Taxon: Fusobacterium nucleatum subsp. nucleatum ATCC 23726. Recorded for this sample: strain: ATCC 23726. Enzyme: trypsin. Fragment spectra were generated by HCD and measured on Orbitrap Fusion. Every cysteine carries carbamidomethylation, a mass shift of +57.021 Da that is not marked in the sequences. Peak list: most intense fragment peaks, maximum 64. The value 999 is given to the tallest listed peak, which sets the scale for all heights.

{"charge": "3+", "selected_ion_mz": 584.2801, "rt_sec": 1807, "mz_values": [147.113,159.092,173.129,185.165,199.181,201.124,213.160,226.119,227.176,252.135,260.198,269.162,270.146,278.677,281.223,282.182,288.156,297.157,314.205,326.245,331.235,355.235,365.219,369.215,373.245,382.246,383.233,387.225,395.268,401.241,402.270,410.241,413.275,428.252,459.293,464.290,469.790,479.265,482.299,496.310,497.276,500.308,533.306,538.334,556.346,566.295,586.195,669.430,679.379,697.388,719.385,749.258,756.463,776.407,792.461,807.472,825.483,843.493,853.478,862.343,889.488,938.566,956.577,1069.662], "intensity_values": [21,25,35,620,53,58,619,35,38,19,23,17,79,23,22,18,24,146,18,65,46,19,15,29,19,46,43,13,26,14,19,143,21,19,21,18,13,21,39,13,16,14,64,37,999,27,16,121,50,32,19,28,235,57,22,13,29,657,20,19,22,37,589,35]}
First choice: GDHEM[Oxidation]YLLGWGTVTR - fairly high, 90%
Chemical formula: C77H115N21O24S
Precursor error: +2.3 ppm
Matched intensity: 4%
Cleavages seen: 6 of 14
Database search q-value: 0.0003
Organism: Fusobacterium nucleatum
Order taken from the database: G1-M5, G11-R15
Identified fragments:
  533.306 y5
  776.407 y7
  749.258 b6
  159.092 immonium W
  889.488 y8
  719.385 y6
  862.343 b7
  586.195 b5
Probably mixed in: VLLSSIPGAAIK, 2+, precursor 584.87. Ions: y1 147.113, b2 213.160, y2 260.198, b3 326.245, y3 331.235, y4 402.270, b4 413.275, y5 459.293, b5 500.308, y6 556.346, y7 669.430, y8 756.463, y9 843.493, y10 956.577, y11 1069.662